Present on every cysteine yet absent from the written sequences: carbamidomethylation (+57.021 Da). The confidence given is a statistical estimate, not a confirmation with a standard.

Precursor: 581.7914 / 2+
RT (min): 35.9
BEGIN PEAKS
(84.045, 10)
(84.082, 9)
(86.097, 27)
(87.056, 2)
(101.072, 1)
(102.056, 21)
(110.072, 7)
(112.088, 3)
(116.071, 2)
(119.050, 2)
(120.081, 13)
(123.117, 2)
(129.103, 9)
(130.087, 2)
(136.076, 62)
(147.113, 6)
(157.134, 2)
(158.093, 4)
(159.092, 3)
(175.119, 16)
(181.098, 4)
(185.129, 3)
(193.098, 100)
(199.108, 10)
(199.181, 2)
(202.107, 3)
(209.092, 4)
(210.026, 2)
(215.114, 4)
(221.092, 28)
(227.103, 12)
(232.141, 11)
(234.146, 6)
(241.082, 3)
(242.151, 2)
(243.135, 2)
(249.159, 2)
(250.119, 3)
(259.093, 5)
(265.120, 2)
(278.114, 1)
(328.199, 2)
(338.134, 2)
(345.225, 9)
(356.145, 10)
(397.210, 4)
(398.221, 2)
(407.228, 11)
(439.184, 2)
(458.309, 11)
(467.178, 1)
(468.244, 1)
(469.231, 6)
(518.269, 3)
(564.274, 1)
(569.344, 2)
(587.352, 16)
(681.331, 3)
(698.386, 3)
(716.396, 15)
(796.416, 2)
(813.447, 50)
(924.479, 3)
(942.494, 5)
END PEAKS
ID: GYEPEELLGR (prob. 99%)
PTMs: none; Chemical formula: C51H79N13O18; Calculated mass: 1161.5666 Da; Error: +1.4 ppm; Backbone bonds with an ion: 8 of 9; Organism: Homo sapiens; Measured neutral mass: 1161.568 Da; Termini: one end was not made by the enzyme; Order not shown by the fragments: G1-Y2
Fragment matches:
175.119  y1
232.141  y2
345.225  y3
458.309  y4
587.352  y5
716.396  y6
813.447  y7
407.228  y7++
942.494  y8
221.092  b2
158.093  y1-NH3
215.114  y2-NH3
328.199  y3-NH3
569.344  y5-H2O
698.386  y6-H2O
796.416  y7-NH3
398.221  y7-H2O++
924.479  y8-H2O
193.098  a2
199.108  int. EP-CO
209.092  int. EP-H2O
227.103  int. EP
241.082  int. EE-H2O
243.135  int. EL
259.093  int. EE
338.134  int. EPE-H2O
356.145  int. EPE
469.231  int. PEEL
84.045  immonium E-H2O
86.097  immonium L/I
102.056  immonium E
112.088  immonium R-NH3
136.076  immonium Y

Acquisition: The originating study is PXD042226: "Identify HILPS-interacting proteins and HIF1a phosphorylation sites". The sample analysed here came from Homo sapiens. The proteins had been digested by trypsin. Fragmentation by HCD; spectra measured on Q Exactive.